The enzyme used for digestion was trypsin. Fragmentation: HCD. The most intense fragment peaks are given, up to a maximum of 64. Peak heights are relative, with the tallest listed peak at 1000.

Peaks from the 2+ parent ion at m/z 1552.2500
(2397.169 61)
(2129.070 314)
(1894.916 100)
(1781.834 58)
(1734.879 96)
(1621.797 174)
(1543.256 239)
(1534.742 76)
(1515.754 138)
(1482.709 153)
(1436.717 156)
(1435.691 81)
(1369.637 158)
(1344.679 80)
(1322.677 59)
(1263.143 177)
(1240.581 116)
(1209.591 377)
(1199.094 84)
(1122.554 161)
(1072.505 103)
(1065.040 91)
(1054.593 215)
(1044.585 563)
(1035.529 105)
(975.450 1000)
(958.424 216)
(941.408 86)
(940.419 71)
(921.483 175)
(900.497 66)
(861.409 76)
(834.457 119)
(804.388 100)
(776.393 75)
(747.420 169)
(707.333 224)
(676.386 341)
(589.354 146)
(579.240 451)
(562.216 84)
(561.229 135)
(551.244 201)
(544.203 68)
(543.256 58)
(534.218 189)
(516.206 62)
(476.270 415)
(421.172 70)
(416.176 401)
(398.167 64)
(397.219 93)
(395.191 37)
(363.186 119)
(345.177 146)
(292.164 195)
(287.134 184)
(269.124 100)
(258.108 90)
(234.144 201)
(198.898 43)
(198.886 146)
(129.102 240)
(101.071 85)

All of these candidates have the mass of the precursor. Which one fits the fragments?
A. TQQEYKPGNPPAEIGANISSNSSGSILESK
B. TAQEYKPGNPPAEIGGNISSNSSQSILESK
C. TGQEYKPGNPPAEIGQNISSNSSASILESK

C (TGQEYKPGNPPAEIGQNISSNSSASILESK). b and y ions with a match: 7 for A, 7 for B and 35 for C.

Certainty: 0.90
Explained peaks: 975.45 (b9); 579.24 (b5); 476.27 (y4); 416.18 (b4); 1209.59 (y12); 676.39 (y6); 2129.07 (y21); 129.10 (y1-H2O); 1543.26 (p-H2O^2+); 707.33 (b6); 958.42 (b9-NH3); 234.14 (y2); 551.24 (a5); 292.16 (internal YK); 287.13 (b3); 1263.14 (y25^2+); 921.48 (y9); 1621.80 (y16); 747.42 (y7); 1122.55 (y11); 1369.64 (b13); 1436.72 (y14); 1482.71 (b14); 589.35 (y5); 345.18 (y3-H2O); 561.23 (b5-H2O); 363.19 (y3); 834.46 (y8); 1240.58 (b12); 1035.53 (y10); 1072.51 (b10); 804.39 (b7); 1894.92 (b18); 269.12 (b3-H2O); 1734.88 (y17); 397.22 (internal KPGN); 1065.04 (y21^2+); 258.11 (internal QE); 101.07 (Q immonium); 562.22 (b5-NH3); 1199.09 (y24^2+); 1435.69 (b28^2+); 1344.68 (y26^2+); 861.41 (b8); 776.39 (a7); 421.17 (internal QEY); 398.17 (b4-H2O); 2397.17 (y24); 1322.68 (y13); 1781.83 (b17); 395.19 (internal PPAE)